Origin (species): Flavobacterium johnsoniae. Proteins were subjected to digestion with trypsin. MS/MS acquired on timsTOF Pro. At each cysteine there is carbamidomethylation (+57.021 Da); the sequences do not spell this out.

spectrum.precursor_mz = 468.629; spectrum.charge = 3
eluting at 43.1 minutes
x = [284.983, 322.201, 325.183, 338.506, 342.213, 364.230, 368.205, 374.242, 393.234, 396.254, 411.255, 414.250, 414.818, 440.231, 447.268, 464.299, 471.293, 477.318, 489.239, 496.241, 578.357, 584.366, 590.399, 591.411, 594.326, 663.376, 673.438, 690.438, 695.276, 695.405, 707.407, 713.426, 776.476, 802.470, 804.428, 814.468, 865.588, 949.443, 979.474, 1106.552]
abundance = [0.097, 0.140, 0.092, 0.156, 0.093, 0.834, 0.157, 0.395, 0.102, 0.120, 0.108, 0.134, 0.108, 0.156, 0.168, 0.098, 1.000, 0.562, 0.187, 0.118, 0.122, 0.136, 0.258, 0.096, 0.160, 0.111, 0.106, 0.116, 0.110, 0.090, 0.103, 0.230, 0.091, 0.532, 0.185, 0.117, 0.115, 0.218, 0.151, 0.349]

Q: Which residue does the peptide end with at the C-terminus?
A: K = lysine.

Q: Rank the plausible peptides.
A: LLHIITELPNIK, 0.99

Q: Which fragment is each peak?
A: 364.23 b3, 374.24 y3, 393.23 y10+++, 471.29 y4, 477.32 b4, 584.37 y5, 590.40 b5, 673.44 b6-H2O, 695.41 y6-H2O, 713.43 y6, 802.47 b7-H2O, 814.47 y7